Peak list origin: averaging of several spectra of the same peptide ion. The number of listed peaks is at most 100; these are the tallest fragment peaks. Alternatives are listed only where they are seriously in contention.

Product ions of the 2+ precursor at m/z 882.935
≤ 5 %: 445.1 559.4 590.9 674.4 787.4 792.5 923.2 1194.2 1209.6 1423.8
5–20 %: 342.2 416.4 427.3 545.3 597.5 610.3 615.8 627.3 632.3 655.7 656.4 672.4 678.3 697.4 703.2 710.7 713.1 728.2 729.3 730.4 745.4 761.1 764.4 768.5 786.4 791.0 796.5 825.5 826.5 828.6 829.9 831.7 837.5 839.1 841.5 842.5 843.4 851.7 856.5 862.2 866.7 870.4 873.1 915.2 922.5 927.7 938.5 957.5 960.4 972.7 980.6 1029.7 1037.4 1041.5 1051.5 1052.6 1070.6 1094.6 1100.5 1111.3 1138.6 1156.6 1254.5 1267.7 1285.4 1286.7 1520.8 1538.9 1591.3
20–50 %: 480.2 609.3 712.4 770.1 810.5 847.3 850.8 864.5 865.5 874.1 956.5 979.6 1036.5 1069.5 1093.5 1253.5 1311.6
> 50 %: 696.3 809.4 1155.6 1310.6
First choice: ILDIGC[+57.0215]GGGILSESM[+15.9949]AR, confident, 99%
Molecular formula: C72H125N21O26S2 | Calculated monoisotopic mass: 1763.8546 Da | Intensity explained: 60% | Bonds covered: 12 of 16
Assignments: 342.2 (b3) | 427.3 (a4) | 480.2 (y4) | 609.3 (y5) | 610.3 (y5+i) | 627.3 (y12(2+)) | 655.7 (y13(2+)) | 672.4 (b6) | 678.3 (y6-H2O) | 696.3 (y6) | 697.4 (y6+i) | 712.4 (y14(2+)) | 729.3 (b7) | 768.5 (b8-H2O) | 770.1 (y15(2+)) | 786.4 (b8) | 809.4 (y7) | 810.5 (y7+i) | 843.4 (b9) | 874.1 (p-H2O(2+)) | 922.5 (y8) | 938.5 (b10-H2O) | 956.5 (b10) | 957.5 (b10+i) | 979.6 (y9) | 980.6 (y9+i) | 1036.5 (y10) | 1037.4 (y10+i) | 1051.5 (b11-H2O) | 1052.6 (b11-H2O+i) | 1069.5 (b11) | 1070.6 (b11+i) | 1093.5 (y11) | 1094.6 (y11+i) | 1138.6 (b12-H2O) | 1253.5 (y12) | 1254.5 (y12+i) | 1267.7 (b13-H2O) | 1310.6 (y13) | 1311.6 (y13+i) | 1423.8 (y14) | 1520.8 (y15-H2O)

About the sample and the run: Material from Schizosaccharomyces pombe was analysed. Note that fragmentation was by CID. Low-resolution MS/MS; allow 0.5 m/z on fragment masses.